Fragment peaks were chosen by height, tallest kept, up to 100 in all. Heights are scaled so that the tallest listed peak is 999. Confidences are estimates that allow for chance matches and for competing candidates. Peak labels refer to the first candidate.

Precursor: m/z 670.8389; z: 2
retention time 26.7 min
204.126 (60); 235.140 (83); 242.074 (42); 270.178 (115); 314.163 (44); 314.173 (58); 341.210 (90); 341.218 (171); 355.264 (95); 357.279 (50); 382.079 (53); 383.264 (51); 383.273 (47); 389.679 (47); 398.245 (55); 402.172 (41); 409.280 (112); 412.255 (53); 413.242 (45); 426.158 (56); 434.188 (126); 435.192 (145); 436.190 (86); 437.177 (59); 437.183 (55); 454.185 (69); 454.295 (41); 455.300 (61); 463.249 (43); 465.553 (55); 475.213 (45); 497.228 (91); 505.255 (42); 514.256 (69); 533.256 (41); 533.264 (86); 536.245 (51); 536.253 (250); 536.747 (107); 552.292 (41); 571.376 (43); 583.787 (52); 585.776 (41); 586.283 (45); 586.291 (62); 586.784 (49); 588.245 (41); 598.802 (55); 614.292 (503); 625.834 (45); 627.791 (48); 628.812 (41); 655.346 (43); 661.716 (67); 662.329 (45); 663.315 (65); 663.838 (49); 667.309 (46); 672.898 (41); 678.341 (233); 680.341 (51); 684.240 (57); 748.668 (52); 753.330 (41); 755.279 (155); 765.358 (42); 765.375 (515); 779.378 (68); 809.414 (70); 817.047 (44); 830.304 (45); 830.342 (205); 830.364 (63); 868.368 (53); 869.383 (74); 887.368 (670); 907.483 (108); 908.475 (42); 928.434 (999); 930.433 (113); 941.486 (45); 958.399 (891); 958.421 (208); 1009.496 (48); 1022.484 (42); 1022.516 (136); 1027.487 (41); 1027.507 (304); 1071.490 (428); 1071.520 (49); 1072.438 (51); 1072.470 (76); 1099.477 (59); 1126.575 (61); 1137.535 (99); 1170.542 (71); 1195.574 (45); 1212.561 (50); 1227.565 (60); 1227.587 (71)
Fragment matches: b3 314.173, b4 413.242, y5 463.249, y11-H2O++ 505.255, y11++ 514.256, precursor-NH3++ 662.329, y8 678.341, y9 765.375, y10 928.434, y11-H2O 1009.496, y11 1027.507, y12 1126.575, b12 1137.535
Candidate peptides:
1. DVVVYSGGTTSAGK (99%)
Modified residues: none
Molecular formula: C57H93N15O22
Calculated mass: 1339.6620 Da
Precursor mass error: +1.0 ppm
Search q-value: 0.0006
Source protein: Acetate--CoA ligase [ADP-forming] II subunit alpha (NEF87_004163, A0ABY6HWH2)
Position in protein: 246-259
Species: Candidatus Lokiarchaeum
Neutral mass: 1339.663 Da

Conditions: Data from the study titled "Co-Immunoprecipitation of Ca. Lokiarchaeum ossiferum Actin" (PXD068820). Taxon: Candidatus Lokiarchaeum ossiferum. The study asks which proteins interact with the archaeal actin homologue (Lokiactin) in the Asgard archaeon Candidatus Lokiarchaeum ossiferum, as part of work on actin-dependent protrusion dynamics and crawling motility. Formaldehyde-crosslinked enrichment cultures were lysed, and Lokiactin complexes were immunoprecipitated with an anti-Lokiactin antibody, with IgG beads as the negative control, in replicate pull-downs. Recorded for this sample: material: formaldehyde-crosslinked cell lysate; treatment: IgG beads (control); extract: immunoprecipitation, on-bead digest. Protease for the digest: trypsin. Mass spectrometer: timsTOF HT.